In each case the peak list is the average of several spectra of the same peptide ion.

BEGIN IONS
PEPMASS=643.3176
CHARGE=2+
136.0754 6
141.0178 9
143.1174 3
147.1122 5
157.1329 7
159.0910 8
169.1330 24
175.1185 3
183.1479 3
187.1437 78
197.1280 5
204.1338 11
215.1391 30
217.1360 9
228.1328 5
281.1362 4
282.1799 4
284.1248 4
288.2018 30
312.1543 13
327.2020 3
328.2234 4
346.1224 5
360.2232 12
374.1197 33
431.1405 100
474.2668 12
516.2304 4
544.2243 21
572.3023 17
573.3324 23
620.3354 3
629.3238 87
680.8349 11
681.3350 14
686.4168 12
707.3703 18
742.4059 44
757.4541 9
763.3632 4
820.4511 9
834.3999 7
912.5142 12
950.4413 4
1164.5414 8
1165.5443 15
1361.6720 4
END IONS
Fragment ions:
  147.1122 y1
  204.1338 y2
  360.2232 y4
  572.3023 y6
  629.3238 y7
  742.4059 y8
  912.5142 y10
  374.1197 b3
  431.1405 b4
  544.2243 b5
  346.1224 a3
  516.2304 a5
ID: C[+39.9949]MVGLIGPDGVGK
Confidence in the match: 0.99
Alternatives: nothing close
Matched intensity: 46%; Organism: Escherichia coli; Residues the ladder does not order: C1-V3, P8-D9, G10-V11

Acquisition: Organism(s): Escherichia coli. Precursors were fragmented using HCD.